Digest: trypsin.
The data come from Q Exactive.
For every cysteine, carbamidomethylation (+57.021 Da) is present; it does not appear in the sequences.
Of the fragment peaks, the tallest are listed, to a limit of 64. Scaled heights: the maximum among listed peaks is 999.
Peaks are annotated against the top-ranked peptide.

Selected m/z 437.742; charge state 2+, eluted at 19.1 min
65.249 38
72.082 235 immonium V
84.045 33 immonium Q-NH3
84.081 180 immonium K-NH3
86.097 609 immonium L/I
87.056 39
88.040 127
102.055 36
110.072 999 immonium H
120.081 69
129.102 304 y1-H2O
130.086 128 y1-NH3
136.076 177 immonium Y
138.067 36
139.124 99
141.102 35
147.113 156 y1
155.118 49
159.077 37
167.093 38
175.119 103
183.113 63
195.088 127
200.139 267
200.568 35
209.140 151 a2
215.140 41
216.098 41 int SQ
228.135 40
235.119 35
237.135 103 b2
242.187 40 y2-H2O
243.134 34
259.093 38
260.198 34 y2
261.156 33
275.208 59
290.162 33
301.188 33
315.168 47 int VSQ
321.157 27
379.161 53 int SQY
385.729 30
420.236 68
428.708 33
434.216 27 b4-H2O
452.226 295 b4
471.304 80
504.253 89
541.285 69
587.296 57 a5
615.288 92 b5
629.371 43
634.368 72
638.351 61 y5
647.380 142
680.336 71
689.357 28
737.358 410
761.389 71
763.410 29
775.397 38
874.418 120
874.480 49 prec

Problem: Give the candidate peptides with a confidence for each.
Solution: HVSQYIK
Match confidence: 0.95
Other contenders: none

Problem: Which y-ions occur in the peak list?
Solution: y1, y2 and y5.

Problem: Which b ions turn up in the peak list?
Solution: b2, b4 and b5.

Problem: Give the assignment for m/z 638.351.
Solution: m/z 638.351 is labelled y5, which refers to the last 5 residues (SQYIK), charge 1+.

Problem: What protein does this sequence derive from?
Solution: Uncharacterized protein (TPHV1_200025, A0A0B7GXQ0, Treponema phagedenis), residues 309 to 315.